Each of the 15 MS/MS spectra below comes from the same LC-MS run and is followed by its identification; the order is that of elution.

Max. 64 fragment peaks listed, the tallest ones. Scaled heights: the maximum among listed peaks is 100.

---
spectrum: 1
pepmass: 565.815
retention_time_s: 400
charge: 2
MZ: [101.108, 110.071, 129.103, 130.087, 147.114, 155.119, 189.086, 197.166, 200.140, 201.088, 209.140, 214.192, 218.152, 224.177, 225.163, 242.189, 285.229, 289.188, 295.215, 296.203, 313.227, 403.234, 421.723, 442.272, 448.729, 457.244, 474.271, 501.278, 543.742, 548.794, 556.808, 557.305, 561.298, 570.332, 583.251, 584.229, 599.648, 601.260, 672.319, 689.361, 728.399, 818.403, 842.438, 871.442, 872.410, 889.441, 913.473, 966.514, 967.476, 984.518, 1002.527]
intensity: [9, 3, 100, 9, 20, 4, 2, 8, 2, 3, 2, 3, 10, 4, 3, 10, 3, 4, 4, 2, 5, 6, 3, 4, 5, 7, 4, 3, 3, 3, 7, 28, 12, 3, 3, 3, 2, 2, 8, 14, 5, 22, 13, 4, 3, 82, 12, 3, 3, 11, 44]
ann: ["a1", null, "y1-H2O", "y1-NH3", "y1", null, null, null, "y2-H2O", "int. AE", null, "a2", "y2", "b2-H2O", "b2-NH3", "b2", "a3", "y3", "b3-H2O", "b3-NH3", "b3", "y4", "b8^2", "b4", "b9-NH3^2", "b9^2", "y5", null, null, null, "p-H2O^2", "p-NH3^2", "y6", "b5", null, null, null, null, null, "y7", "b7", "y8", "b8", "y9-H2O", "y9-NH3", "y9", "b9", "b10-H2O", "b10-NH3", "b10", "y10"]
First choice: KLAEQSANAAK, 99%

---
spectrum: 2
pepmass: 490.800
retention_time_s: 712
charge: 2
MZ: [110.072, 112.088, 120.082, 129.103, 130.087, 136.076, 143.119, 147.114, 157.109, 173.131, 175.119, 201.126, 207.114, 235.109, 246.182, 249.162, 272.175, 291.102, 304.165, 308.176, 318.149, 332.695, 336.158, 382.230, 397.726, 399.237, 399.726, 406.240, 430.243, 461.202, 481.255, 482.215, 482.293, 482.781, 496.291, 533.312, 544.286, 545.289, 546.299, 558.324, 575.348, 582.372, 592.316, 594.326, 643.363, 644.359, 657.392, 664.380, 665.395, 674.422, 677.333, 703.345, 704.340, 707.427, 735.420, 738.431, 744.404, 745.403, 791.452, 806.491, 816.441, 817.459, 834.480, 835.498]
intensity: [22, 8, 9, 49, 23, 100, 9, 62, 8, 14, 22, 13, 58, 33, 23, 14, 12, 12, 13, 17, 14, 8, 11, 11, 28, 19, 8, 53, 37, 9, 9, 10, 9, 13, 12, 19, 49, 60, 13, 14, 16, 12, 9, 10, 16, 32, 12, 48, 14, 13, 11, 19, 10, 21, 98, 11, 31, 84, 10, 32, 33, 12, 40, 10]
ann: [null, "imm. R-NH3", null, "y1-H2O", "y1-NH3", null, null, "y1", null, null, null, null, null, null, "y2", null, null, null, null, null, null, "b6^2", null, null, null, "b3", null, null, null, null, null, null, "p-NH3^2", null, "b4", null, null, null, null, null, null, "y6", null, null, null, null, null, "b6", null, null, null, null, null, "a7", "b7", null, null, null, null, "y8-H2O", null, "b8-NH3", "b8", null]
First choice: RIEPPAAVK, 98%
Likely interfering peptide: YATVNPASR (2+, m/z 489.76): y1 175.119, b2 235.109, b3 336.158, y4 430.243, y5 544.286, y7 744.404

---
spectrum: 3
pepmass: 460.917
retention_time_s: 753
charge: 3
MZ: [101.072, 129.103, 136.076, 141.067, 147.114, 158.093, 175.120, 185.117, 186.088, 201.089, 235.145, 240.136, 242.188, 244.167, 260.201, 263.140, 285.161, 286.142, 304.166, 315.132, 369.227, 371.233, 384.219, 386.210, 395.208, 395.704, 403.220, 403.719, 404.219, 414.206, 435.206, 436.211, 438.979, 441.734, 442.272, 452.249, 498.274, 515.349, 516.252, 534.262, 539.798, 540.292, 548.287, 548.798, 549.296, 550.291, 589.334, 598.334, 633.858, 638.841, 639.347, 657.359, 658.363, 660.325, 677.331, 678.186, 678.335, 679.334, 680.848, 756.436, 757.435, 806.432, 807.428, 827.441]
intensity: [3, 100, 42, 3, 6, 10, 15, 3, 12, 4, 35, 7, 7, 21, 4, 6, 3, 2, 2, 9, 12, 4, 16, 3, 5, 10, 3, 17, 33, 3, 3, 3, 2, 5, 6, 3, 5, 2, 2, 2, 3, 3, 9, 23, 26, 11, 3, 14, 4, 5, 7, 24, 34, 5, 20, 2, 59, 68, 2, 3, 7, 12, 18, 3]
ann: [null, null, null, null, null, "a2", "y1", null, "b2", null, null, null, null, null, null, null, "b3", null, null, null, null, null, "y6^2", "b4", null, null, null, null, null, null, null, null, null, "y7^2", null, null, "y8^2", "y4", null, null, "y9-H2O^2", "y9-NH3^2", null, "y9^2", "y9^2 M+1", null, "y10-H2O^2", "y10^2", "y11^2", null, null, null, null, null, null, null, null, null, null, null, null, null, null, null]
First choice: NAVTIDHDAIRR, 90%

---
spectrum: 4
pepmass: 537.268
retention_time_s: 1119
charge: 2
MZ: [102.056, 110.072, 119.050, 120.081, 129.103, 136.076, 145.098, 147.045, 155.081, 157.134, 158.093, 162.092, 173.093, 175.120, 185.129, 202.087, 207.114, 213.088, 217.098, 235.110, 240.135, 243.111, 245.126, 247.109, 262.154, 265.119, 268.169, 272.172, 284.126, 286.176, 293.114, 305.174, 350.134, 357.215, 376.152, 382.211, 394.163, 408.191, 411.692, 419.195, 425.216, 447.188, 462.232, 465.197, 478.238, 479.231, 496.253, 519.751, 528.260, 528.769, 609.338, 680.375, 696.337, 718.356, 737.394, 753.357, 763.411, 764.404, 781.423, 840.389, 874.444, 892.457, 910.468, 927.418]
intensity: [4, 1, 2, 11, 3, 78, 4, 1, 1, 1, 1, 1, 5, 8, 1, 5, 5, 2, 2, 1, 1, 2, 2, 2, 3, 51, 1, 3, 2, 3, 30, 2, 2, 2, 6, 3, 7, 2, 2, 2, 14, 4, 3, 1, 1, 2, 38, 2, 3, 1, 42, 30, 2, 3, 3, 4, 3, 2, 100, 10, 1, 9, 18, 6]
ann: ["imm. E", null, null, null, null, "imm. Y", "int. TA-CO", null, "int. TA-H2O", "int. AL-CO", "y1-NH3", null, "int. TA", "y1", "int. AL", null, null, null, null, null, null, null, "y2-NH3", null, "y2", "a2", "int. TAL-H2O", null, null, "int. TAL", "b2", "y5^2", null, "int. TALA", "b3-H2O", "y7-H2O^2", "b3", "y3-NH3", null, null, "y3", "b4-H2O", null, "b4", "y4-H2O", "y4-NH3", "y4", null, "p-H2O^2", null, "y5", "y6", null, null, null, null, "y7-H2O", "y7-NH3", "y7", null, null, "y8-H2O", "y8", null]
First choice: YETALAYSR, 99%
Likely interfering peptide: FSSGSFTEGR (2+, m/z 537.75): b2 235.110, y4 462.232, y6 696.337, y7 753.357, y8 840.389, y9 927.418

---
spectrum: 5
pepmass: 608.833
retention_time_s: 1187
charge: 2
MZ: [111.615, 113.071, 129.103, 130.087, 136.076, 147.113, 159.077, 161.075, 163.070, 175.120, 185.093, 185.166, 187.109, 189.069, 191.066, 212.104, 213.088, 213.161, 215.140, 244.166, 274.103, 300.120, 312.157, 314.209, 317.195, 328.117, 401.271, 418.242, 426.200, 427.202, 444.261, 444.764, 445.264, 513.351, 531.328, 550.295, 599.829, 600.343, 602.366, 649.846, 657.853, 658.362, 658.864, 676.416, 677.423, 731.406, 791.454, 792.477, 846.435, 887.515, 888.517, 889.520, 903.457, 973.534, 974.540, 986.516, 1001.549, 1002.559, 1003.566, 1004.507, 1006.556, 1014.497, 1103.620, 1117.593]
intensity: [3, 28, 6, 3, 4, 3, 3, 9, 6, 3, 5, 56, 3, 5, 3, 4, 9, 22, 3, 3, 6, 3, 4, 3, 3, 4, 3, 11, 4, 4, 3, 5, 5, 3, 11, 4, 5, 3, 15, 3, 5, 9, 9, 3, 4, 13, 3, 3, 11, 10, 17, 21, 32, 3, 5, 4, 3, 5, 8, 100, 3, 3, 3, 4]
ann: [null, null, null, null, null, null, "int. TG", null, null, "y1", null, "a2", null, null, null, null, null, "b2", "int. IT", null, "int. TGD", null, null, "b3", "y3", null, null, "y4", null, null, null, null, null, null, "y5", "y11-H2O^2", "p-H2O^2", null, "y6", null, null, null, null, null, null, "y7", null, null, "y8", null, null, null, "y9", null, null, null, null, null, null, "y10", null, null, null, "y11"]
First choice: VITGDEALTAAR, 99%

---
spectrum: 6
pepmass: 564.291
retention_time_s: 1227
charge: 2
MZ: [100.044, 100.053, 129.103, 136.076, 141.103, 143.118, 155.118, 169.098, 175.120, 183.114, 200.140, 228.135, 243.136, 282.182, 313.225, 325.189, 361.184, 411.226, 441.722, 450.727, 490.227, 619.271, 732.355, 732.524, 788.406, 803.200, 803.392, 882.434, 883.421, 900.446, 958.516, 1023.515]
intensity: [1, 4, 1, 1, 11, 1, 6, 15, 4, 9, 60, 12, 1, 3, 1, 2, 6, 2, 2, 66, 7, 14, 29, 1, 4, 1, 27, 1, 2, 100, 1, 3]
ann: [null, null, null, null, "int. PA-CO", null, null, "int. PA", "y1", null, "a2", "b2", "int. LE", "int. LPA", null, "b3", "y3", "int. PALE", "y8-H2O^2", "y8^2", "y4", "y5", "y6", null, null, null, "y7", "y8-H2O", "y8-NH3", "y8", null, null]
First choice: NLPALEEGER, 99%

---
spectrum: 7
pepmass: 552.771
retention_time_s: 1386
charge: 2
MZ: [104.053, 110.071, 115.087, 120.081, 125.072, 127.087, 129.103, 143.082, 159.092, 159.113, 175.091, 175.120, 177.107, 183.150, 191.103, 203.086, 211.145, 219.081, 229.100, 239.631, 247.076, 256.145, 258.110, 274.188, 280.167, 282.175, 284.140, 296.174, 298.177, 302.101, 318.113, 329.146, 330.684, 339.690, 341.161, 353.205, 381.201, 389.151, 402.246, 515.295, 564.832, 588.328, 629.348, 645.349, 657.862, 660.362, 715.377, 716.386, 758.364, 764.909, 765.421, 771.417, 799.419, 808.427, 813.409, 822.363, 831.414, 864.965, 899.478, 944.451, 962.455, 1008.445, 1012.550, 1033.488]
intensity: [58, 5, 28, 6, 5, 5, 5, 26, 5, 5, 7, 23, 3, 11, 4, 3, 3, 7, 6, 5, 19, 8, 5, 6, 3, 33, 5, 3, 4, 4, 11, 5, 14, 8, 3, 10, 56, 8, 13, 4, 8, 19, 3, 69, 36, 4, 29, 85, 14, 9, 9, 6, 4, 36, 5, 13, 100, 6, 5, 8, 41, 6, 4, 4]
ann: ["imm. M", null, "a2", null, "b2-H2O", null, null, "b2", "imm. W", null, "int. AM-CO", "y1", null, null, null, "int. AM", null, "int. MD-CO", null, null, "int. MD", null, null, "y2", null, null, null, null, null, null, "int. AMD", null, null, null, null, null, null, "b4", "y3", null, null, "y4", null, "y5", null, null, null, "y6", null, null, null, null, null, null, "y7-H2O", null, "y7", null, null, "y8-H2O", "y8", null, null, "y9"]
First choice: AAMDAGWQVR, 99%

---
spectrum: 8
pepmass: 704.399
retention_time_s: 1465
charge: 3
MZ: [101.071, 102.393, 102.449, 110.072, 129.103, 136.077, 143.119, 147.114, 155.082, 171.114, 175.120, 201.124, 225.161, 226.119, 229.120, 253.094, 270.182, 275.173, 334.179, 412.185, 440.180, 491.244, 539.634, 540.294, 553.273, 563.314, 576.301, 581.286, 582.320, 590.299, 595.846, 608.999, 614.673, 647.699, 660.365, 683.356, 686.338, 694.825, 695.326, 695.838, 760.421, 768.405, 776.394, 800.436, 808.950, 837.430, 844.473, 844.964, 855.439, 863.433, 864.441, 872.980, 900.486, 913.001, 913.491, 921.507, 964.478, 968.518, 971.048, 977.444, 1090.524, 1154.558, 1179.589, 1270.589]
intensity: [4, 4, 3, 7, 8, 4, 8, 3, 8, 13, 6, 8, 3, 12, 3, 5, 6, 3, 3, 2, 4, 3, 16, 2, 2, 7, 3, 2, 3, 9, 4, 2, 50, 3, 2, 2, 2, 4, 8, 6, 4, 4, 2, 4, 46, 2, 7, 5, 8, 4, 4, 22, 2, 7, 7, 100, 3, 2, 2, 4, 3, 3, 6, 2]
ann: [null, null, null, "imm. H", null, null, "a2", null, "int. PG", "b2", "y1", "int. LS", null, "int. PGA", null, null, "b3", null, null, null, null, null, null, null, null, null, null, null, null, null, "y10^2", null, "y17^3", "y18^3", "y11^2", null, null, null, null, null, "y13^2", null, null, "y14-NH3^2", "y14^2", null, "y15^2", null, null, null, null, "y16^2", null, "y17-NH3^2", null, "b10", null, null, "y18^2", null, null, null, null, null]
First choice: GLVPGAPLSENHAPVRELVR, 90%

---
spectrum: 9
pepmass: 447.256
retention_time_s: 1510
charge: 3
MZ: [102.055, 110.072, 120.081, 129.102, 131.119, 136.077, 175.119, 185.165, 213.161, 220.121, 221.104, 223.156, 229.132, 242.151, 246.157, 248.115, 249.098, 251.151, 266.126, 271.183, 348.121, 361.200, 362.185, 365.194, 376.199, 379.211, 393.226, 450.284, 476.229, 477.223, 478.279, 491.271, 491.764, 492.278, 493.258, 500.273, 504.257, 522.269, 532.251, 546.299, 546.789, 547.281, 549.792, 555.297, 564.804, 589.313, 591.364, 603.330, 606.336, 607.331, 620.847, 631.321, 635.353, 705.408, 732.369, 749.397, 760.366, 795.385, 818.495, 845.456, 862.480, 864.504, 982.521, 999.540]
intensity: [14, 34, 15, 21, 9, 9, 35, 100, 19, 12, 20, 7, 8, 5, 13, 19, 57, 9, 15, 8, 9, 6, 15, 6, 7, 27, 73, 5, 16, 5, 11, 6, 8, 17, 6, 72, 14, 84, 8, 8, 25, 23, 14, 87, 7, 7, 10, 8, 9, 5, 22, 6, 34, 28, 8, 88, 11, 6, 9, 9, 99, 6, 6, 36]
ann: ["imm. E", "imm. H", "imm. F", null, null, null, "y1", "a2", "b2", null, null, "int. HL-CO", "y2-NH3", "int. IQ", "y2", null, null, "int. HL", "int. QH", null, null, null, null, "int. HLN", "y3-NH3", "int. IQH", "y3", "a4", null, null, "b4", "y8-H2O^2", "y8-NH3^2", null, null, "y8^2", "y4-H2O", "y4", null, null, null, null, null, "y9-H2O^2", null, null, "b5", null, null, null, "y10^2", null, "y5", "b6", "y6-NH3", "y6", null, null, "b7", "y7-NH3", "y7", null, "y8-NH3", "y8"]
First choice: VIQHLNIEFAR, 99%

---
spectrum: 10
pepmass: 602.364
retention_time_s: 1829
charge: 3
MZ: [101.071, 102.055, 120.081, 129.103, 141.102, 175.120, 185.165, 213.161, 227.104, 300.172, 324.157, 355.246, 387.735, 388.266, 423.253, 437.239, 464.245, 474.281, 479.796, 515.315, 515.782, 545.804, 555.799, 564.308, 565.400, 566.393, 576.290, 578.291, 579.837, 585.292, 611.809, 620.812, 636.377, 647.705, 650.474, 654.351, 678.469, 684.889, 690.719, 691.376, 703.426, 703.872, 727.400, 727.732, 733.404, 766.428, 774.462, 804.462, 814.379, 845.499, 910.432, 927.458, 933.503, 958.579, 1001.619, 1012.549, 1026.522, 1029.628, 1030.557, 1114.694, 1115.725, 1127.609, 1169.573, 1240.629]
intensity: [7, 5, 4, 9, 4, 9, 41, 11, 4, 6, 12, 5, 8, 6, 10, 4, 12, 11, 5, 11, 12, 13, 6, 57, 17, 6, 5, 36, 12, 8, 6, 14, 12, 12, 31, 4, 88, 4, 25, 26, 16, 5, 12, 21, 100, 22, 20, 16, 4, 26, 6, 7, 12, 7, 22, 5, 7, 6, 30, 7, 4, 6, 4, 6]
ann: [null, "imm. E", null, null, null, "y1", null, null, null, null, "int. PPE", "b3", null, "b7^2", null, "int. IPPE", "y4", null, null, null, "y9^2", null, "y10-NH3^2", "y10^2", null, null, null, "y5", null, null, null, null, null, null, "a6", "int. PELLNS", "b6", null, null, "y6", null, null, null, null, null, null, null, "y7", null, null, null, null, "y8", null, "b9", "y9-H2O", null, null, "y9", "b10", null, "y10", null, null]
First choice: VVRPIIPPELLNSTTR, 99%

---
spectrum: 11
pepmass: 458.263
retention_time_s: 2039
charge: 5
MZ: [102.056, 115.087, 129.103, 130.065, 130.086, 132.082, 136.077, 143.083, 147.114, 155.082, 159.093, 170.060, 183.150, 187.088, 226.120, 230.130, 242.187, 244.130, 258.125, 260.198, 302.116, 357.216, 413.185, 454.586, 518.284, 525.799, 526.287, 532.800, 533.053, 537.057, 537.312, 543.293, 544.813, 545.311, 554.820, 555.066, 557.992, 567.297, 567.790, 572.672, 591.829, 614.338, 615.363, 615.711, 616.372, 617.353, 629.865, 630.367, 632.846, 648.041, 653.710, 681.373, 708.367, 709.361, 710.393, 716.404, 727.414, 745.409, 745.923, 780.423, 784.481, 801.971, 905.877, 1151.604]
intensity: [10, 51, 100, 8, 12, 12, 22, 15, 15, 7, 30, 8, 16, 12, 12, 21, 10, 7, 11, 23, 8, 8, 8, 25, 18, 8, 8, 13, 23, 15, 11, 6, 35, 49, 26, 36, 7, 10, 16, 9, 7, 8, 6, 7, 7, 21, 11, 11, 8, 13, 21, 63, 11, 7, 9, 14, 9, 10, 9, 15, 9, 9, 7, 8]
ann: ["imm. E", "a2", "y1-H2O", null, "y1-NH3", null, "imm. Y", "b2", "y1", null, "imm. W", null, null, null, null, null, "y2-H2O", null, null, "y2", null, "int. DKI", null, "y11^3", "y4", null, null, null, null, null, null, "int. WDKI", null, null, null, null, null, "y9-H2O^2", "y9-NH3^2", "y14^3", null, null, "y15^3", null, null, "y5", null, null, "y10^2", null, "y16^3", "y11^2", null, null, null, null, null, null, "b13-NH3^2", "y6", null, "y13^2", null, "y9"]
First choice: AAWDKILKPIQDKYVEELK, 99%

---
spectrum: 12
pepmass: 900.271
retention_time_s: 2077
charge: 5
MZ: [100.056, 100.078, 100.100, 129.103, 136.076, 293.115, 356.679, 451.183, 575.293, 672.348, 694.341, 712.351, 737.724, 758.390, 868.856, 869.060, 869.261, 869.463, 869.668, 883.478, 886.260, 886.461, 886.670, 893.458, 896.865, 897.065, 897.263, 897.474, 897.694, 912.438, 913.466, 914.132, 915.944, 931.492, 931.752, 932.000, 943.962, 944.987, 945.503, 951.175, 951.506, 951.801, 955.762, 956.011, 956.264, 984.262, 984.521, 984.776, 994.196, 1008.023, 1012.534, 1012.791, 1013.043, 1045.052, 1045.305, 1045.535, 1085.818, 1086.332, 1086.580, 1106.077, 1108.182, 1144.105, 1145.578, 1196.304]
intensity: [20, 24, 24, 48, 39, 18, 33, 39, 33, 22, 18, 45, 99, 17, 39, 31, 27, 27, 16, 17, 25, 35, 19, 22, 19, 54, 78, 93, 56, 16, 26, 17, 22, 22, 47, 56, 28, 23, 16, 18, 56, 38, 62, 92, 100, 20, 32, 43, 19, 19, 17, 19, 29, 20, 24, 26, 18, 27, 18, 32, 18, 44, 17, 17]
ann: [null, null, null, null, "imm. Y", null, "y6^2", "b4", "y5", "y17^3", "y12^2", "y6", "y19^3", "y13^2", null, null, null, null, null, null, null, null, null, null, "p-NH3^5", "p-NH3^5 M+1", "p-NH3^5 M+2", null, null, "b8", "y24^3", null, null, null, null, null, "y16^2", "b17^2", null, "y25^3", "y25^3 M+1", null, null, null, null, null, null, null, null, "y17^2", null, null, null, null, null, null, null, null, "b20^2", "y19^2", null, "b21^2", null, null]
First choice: ASYEINPHGPNQPIKLEGLIDPVKGQWKSVNEFVHANSQR, 90%

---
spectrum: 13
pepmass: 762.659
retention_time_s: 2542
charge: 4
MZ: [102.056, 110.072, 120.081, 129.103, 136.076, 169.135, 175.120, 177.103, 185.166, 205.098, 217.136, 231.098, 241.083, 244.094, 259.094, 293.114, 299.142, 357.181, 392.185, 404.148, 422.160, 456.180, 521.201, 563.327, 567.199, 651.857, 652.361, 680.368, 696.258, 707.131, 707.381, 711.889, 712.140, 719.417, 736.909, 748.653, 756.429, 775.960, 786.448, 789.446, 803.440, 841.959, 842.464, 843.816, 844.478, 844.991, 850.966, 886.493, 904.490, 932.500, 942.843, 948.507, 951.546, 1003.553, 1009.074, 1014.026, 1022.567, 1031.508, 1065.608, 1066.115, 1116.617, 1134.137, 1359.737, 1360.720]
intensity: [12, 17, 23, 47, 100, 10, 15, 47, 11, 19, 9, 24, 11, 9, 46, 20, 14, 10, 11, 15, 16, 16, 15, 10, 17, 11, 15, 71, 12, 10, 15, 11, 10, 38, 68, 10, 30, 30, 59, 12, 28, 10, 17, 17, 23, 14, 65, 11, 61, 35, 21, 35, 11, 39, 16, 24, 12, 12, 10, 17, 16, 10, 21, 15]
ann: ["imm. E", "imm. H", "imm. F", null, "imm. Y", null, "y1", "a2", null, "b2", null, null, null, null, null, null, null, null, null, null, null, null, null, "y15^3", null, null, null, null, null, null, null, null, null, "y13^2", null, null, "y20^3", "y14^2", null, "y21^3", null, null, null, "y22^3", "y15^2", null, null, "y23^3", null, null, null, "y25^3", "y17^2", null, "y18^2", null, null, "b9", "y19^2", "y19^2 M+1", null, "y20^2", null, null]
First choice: GFEGQYVHLDLTHLGEALVAERLPQVR, 90%

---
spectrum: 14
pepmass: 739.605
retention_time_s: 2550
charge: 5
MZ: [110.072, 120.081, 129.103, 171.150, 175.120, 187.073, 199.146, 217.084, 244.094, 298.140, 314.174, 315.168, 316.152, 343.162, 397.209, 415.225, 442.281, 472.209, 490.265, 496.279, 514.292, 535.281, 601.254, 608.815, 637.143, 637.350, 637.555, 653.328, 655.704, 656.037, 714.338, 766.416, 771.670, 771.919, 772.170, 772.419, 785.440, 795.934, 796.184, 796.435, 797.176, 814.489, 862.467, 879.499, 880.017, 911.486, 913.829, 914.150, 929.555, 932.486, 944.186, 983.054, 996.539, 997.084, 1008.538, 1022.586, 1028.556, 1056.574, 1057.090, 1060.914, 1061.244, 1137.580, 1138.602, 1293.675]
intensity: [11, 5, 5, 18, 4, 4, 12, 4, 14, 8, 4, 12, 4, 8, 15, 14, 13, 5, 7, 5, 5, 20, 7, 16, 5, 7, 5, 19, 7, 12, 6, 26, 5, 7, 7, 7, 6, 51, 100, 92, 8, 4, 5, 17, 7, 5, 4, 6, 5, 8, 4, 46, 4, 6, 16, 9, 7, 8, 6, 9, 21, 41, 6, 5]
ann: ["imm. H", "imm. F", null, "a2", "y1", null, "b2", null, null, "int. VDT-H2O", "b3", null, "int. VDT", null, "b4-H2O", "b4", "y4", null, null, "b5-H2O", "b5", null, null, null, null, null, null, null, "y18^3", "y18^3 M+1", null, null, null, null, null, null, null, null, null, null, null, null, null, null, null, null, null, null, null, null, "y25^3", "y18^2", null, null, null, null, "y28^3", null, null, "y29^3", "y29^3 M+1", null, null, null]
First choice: VVDTVPPGVVFTSFHFPEVAINKLTNTARDPVAR, 90%

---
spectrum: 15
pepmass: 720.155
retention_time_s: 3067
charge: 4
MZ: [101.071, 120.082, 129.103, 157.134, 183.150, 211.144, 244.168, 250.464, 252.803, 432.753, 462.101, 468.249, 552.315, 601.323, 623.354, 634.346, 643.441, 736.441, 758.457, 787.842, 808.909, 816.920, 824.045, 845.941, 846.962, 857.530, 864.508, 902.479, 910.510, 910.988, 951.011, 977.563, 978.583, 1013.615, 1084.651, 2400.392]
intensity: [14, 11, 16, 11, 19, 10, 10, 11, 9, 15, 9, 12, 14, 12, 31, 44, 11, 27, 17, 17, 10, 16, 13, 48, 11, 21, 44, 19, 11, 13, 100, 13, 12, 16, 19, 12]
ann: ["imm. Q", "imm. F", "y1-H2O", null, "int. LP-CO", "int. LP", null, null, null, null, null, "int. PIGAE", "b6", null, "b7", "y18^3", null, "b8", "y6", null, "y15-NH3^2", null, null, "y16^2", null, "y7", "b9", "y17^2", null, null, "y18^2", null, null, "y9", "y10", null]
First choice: LGANPVAIQLPIGAEDSFAGVVDLIRNK, 90%

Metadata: Taxon: Desulfofundulus sp. TPOSR. The study asks which enzymes a newly isolated thermophilic sulfate reducer uses to oxidise methanol, since its methyl transferase operon is incomplete. Cells were grown with sulfate and methanol, ethanol or lactate as electron donor, in medium with or without cobalt and vitamin B12, and whole-cell proteomes were compared by label-free quantification. Sample conditions: strain: TPOSR (DSM 110707); genome: GCF_011393055.1; material: cells; treatment: lactate (20 mM) as electron donor; time: mid-exponential phase. Digestion was done with trypsin. Tandem mass spectra were obtained on Orbitrap Exploris 480 by means of HCD fragmentation.